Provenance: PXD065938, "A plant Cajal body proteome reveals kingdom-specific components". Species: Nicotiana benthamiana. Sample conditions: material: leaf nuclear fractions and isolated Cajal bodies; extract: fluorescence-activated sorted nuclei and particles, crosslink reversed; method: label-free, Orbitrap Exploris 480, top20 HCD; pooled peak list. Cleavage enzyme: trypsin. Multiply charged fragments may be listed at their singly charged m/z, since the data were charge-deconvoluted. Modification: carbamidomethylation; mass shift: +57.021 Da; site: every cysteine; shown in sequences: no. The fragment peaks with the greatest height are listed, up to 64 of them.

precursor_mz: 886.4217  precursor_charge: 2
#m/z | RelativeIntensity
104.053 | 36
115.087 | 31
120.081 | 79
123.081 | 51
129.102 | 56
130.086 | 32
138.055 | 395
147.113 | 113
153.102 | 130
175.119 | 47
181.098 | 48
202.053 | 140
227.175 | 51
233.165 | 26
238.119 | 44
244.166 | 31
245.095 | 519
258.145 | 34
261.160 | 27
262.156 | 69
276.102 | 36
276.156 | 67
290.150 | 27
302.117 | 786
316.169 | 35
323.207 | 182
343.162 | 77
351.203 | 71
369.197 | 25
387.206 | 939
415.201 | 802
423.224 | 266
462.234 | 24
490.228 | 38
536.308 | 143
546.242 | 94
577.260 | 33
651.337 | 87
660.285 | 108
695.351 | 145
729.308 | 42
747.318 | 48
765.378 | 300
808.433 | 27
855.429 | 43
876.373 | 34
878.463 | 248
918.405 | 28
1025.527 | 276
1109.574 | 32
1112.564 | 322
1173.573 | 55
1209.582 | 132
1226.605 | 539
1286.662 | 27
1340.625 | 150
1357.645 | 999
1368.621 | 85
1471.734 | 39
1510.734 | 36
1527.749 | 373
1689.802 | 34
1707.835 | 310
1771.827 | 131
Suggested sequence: (ac)-AMGIMNSFINDIFEK, 85%
Modified residues: acetylation on the N-terminus
Chemical formula: C79H122N18O24S2
Bond coverage: 13 of 14
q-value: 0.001
Measured neutral mass: 1770.829 Da
Residues whose order the peaks leave open: A1-M2
Peak annotations:
- 147.11: y1
- 276.16: y2
- 423.22: y3
- 536.31: y4
- 651.34: y5
- 765.38: y6
- 878.46: y7
- 1025.53: y8
- 1112.56: y9
- 1226.61: y10
- 1357.65: y11
- 1527.75: y13
- 245.10: b2
- 302.12: b3
- 415.20: b4
- 546.24: b5
- 660.29: b6
- 747.32: b7
- 129.10: y1-H2O
- 130.09: y1-NH3
- 258.15: y2-H2O
- 1209.58: y10-NH3
- 1340.63: y11-NH3
- 1510.73: y13-NH3
- 729.31: b7-H2O
- 876.37: b8-H2O
- 387.21: a4
- 233.17: int. FI-CO
- 261.16: int. FI
- 343.16: int. IND
- 462.23: int. NSFI
- 490.23: int. FIND
- 104.05: imm M
- 120.08: imm F